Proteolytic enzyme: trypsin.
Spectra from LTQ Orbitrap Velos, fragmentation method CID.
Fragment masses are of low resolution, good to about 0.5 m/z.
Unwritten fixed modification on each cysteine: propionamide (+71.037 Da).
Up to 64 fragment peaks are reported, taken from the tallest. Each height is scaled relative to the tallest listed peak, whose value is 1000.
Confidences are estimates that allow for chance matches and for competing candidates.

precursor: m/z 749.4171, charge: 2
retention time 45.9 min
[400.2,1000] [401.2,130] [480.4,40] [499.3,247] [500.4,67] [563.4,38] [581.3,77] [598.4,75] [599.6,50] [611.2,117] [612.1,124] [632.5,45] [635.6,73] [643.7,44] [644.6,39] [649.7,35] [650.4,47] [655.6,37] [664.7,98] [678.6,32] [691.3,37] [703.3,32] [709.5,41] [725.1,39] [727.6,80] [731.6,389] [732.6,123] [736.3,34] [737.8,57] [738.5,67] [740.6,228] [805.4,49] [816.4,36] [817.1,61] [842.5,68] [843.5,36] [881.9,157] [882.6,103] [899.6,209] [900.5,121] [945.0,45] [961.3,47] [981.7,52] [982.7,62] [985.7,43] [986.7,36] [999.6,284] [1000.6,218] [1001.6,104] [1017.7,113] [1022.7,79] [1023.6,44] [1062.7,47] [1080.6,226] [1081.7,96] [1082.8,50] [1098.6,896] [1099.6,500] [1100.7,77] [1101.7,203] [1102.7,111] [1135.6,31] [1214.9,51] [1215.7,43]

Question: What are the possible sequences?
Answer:
* VALLTTGDEVVPAGR - 99%

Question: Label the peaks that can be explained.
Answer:
y4: 400.2
y4 isotope: 401.2
b5-H2O: 480.4
y5: 499.3
y5 isotope: 500.4
y6: 598.4
y13 2+: 664.7
y7-H2O: 709.5
y7: 727.6
precursor-H2O 2+: 740.6
y8: 842.5
y8 isotope: 843.5
y9: 899.6
b9: 900.5
b10: 999.6
b11-H2O: 1080.6
b11-H2O isotope: 1081.7
b11: 1098.6
b11 isotope: 1099.6
y11: 1101.7
y11 isotope: 1102.7

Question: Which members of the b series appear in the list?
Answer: b9, b10 and b11.

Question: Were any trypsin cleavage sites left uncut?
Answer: It has none.

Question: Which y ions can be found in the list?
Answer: y4, y5, y6, y7, y8, y9, y11 and y13.

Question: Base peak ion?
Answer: The peak at m/z 400.2 comes from y4, that is, the last 4 residues (PAGR), charge 1+.